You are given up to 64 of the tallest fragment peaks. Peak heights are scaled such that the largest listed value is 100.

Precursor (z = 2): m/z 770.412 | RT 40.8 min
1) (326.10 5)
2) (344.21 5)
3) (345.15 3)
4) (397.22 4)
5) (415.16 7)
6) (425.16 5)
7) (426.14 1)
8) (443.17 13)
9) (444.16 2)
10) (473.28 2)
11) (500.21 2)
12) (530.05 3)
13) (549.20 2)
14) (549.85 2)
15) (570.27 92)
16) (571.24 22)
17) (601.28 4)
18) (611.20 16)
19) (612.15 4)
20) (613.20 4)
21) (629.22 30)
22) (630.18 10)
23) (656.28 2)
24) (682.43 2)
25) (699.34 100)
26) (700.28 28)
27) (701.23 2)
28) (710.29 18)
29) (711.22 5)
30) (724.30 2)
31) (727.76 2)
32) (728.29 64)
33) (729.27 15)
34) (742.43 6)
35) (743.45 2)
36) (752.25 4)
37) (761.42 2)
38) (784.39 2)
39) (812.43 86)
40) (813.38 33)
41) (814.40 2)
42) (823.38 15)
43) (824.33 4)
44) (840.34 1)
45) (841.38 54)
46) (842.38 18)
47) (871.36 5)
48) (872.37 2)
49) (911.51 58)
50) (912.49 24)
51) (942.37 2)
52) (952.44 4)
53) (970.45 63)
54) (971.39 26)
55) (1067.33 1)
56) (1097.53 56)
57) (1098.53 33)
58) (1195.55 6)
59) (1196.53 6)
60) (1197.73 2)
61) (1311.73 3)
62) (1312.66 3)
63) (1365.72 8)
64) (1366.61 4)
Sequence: EVDVWVIEPQGLR
P(correct): 0.99
Could also be: none found
Mods: none; Chemical formula: C70H110N18O21; Calculated mass: 1538.8093 Da; Intensity explained: 94%; Bonds covered: 10 of 12; Taxon: Homo sapiens; Neutral mass: 1538.809 Da; Cleavage: one end was not made by the enzyme; Residues the ladder does not order: E1-V2, G11-L12
What each peak is: 345.15 -> y_3, 473.28 -> y_4, 570.27 -> y_5, 699.34 -> y_6, 812.43 -> y_7, 911.51 -> y_8, 1097.53 -> y_9, 1196.53 -> y_10, 1311.73 -> y_11, 656.28 -> y_11++, 344.21 -> b_3, 443.17 -> b_4, 629.22 -> b_5, 728.29 -> b_6, 841.38 -> b_7, 970.45 -> b_8, 1195.55 -> b_10, 1365.72 -> b_12, 326.10 -> b_3-H2O, 425.16 -> b_4-H2O, 611.20 -> b_5-H2O, 710.29 -> b_6-H2O, 823.38 -> b_7-H2O, 952.44 -> b_8-H2O, 415.16 -> a_4, 601.28 -> a_5, 761.42 -> p-H2O++, 444.16 -> b_4 isotope, 571.24 -> y_5 isotope, 612.15 -> b_5-H2O isotope, 630.18 -> b_5 isotope, 700.28 -> y_6 isotope, 711.22 -> b_6-H2O isotope, 729.27 -> b_6 isotope, 813.38 -> y_7 isotope, 824.33 -> b_7-H2O isotope, 842.38 -> b_7 isotope, 912.49 -> y_8 isotope, 971.39 -> b_8 isotope, 1098.53 -> y_9 isotope, 1366.61 -> b_12 isotope

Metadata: Material from Homo sapiens was analysed. The study asks which serum proteins travel with IgA1 in circulating immune complexes in IgA nephropathy. Serum IgA1 from patients and healthy controls was purified and separated by size exclusion chromatography into three molecular forms: immune complexes, polymeric IgA1 and monomeric IgA1. Each form was proteolytically digested and its proteome profiled by LC-MS. Conditions of this sample: material: blood serum; extract: monomeric IgA1 fraction. Digestion was done with trypsin. These spectra were measured on LTQ Orbitrap Velos. Fragment masses are of low resolution, good to about 0.5 m/z.